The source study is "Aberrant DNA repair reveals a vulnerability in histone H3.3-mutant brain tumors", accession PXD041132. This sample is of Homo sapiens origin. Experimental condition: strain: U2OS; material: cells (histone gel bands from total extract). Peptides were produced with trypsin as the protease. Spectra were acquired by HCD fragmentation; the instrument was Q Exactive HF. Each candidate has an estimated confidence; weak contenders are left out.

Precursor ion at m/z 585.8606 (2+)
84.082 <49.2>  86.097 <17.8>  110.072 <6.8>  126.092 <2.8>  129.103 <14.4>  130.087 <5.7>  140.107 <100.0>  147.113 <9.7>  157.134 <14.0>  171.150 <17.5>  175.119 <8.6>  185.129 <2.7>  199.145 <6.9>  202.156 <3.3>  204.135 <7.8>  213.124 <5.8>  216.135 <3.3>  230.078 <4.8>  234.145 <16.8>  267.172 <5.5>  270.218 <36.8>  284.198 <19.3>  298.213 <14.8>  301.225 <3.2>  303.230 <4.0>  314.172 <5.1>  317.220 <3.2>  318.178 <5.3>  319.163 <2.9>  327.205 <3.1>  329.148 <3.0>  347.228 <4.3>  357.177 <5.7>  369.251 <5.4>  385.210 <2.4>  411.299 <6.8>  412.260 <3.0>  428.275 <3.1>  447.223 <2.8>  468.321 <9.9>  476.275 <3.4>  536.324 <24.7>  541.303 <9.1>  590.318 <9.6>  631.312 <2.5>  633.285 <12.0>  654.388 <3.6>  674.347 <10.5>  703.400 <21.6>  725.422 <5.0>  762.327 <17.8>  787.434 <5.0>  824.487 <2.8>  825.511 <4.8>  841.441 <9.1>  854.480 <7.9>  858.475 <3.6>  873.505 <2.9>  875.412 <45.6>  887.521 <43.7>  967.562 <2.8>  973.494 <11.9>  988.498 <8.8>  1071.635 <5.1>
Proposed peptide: VK[+56.0262]K[+56.0262]LNEISK - 90%
Mods: propionylation on K2 and propionylation on K3; Chemical formula: C53H95N13O16; Share of listed intensity explained: 39%; Bonds covered: 8 of 8; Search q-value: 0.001; Organism: Homo sapiens; Measured neutral mass: 1169.707 Da; Order not shown by the fragments: none
Fragment matches:
84.082 → imm. K-NH3
86.097 → imm. L/I
129.103 → y1-H2O
130.087 → y1-NH3
147.113 → y1
216.135 → y2-H2O
234.145 → y2
267.172 → b2-NH3
284.198 → b2
347.228 → y3
357.177 → internal-LNE
412.260 → internal-K[+56.0262]LN
468.321 → b3
476.275 → y4
536.324 → y8(2+)
541.303 → internal-K[+56.0262]LNE
590.318 → y5
703.400 → y6
824.487 → b6
887.521 → y7
1071.635 → y8